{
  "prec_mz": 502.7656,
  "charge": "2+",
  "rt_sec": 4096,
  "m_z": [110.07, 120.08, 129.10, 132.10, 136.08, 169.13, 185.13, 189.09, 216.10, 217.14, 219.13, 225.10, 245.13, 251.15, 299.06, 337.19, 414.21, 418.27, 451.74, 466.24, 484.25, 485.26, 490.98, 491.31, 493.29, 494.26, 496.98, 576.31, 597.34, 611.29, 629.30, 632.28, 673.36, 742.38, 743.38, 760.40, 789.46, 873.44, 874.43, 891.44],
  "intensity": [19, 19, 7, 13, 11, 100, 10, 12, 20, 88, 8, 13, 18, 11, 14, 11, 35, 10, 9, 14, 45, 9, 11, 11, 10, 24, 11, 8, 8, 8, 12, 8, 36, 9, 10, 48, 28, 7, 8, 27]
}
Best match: LMYIHSQL, probability 99%
Modifications: none | Elemental formula: C46H73N11O12S | Precursor error: +0.6 ppm | Backbone bonds with an ion: 5 of 7 | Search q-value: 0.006 | Precursor neutral mass: 1003.517 Da
Marked peaks: 132.10 y(1) +L, 484.25 y(4) +HSQ, 597.34 y(5) +I, 760.40 y(6) +Y, 891.44 y(7) +M, 245.13 b(2) +LM, 466.24 y(4)-H2O, 743.38 y(6)-NH3, 217.14 a(2), 216.10 internal SQ, 225.10 internal HS, 251.15 internal IH, 414.21 internal YIH, 110.07 imm(H), 136.08 imm(Y)

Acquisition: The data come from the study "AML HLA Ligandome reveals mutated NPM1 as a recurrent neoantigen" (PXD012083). The sample was obtained from Homo sapiens. Note that the peptides were measured with no protease digestion. Method used for fragmentation: HCD.